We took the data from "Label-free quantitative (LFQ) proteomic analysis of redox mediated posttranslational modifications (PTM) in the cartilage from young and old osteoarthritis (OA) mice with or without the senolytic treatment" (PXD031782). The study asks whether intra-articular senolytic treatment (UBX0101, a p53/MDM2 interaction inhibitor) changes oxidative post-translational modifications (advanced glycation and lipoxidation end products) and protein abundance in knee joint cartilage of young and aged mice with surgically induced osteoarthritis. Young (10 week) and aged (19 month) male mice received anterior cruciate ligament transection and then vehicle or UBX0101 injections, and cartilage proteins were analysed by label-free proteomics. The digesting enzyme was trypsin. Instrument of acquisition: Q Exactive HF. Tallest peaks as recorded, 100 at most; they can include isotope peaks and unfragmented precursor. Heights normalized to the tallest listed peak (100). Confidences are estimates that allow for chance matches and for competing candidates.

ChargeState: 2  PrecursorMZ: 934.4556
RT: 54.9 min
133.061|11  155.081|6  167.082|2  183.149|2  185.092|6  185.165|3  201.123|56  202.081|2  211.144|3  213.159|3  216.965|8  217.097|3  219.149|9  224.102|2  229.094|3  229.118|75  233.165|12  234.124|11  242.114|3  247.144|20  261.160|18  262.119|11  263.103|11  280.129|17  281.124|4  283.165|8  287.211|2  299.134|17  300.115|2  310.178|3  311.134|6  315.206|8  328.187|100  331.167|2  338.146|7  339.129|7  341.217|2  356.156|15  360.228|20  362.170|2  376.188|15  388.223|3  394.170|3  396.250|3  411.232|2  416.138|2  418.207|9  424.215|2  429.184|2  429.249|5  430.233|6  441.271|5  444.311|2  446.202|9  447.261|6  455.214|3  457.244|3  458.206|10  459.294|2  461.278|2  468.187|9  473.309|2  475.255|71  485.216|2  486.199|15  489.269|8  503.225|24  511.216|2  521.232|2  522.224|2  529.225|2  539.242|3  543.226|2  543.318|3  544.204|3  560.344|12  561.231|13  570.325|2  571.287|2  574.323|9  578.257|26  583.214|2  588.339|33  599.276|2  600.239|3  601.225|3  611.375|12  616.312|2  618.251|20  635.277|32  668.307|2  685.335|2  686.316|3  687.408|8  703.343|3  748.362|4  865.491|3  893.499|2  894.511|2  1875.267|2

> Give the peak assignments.
133.061 y1; 155.081 int GP; 167.082 int PS-H2O; 185.092 int PS; 185.165 int IV-CO; 201.123 a2; 202.081 int SN; 213.159 int IV; 219.149 int VF-CO; 224.102 int GPS-H2O; 229.118 b2; 233.165 int FL-CO; 242.114 int GPS; 247.144 int VF; 261.160 int FL; 262.119 y2-H2O; 263.103 y2-NH3; 280.129 y2; 281.124 int PSN-H2O; 299.134 int PSN; 310.178 b3-H2O; 328.187 b3; 356.156 int GPSN; 360.228 int IVF; 394.170 y3; 446.202 int PSNF; 447.261 a4; 457.244 b4-H2O; 459.294 int VFLV; 473.309 int IVFL; 475.255 b4; 560.344 a5; 561.231 y5-NH3; 570.325 b5-H2O; 578.257 y5; 588.339 b5; 618.251 y6-NH3; 635.277 y6; 687.408 b6; 748.362 y7

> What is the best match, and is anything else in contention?
DIVFLVDGSSSLGPSNFN (very high)

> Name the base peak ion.
Peak m/z 328.187 -> b3: the first 3 residues (DIV), charge 1+.

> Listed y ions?
y1, y2, y3, y5, y6 and y7.

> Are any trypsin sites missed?
No missed sites.

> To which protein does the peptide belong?
Collagen alpha-3(VI) chain (Col6a3, E9PWQ3), residues 444 to 461.